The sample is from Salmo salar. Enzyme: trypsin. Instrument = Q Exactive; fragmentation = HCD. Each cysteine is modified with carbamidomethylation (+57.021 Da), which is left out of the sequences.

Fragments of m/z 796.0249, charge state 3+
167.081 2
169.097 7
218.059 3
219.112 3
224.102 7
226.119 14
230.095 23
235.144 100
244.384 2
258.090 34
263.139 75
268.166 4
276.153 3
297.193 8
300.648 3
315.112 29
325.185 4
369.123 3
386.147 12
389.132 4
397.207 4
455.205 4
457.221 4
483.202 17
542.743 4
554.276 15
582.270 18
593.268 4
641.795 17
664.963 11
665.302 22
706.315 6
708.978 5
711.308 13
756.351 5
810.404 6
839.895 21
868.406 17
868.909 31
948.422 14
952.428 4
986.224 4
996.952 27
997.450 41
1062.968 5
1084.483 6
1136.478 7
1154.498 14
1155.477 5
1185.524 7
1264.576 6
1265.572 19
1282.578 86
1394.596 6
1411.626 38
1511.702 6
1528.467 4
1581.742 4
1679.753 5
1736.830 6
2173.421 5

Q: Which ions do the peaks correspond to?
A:
169.097 → internal PA
218.059 → internal CG
226.119 → internal GPA
230.095 → internal PC-CO
235.144 → a2
258.090 → internal PC
263.139 → b2
268.166 → internal PAV
276.153 → y2
315.112 → internal PCG
325.185 → internal GPAV
386.147 → internal CGPA
389.132 → internal MPC
397.207 → internal PAVE
483.202 → internal PCGPA
542.743 → y8 2+
582.270 → internal PCGPAV
593.268 → y9 2+
641.795 → y10 2+
664.963 → y17 3+
665.302 → y17 3+ M+1
706.315 → y11 2+
810.404 → y6
839.895 → y14 2+
868.406 → y15 2+
868.909 → y15 2+ M+1
948.422 → y16 2+
996.952 → y17 2+
997.450 → y17 2+ M+1
1084.483 → y8
1185.524 → y9
1264.576 → y10-H2O
1282.578 → y10
1394.596 → y11-NH3
1411.626 → y11
1581.742 → y13

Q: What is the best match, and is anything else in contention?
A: VYMPCGPAVEPTCNTRYNEK (confidence 99%)